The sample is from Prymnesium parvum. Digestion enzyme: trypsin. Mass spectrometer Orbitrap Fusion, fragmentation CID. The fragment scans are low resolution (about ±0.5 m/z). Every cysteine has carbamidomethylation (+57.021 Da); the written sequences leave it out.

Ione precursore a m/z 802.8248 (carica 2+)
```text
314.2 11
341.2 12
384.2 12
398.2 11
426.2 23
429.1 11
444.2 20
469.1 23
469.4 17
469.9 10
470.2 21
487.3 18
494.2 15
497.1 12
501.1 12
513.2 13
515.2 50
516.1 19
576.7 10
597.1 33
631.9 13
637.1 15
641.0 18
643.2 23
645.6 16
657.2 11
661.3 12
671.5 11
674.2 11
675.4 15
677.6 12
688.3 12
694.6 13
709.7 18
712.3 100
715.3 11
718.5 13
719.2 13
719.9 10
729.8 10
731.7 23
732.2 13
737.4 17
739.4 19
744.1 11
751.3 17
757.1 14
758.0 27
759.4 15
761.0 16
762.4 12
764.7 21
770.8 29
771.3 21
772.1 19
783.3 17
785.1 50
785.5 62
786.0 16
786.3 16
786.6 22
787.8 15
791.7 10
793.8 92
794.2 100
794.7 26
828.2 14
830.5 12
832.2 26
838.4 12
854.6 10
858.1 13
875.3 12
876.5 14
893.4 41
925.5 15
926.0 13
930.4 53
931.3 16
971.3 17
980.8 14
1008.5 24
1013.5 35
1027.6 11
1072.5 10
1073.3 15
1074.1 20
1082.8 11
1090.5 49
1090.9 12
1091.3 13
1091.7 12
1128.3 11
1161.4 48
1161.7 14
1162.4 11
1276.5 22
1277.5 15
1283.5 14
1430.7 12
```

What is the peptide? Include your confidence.
VSAADACFADQM[Oxidation]M[Oxidation]R
Confidence: confident, 99%

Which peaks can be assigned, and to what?
y5 = 712.3, parent-H2O(2+) = 794.2, y7 = 930.4, b6 = 515.2, y8 = 1090.5, y9 = 1161.4, b9 = 893.4, y4 = 597.1, b10 = 1008.5, b5-H2O = 426.2, y3 = 469.1, y10 = 1276.5, b5 = 444.2, b6 13C = 516.1, a6 = 487.3, y6 = 783.3, y7 13C = 931.3, y10 13C = 1277.5, b7 = 675.4, y8-NH3 = 1073.3, b12 = 1283.5, y11(2+) = 674.2

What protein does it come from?
LOV domain-containing protein (AB1Y20_009768, A0AB34K2J2), residues 2169 to 2182.

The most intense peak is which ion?
You are looking at y5 at m/z 712.3, which corresponds to the last 5 residues (DQMMR), charge 1+.

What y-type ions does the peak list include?
y3, y4, y5, y6, y7, y8, y9, y10 and y11.